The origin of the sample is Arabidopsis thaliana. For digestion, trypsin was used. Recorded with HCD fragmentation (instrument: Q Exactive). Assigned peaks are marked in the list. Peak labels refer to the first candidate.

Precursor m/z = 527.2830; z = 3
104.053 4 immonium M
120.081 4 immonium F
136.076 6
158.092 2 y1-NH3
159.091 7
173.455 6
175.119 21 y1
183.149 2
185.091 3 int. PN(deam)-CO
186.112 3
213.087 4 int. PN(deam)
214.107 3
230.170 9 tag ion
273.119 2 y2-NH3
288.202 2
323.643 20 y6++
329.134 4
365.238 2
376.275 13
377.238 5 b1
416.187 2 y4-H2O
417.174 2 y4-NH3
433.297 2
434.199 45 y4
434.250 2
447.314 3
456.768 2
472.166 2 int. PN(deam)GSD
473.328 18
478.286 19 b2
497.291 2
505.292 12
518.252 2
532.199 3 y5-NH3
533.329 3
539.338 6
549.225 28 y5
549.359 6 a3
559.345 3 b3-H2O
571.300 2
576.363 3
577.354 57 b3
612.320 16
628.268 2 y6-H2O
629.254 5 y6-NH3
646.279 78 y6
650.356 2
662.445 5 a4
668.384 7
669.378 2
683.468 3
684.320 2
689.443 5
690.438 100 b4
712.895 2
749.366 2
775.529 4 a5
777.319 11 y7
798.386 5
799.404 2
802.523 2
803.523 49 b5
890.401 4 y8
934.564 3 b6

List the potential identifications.
(tmt)-FTVLLMPN(deam)GSDR (secure, 99%)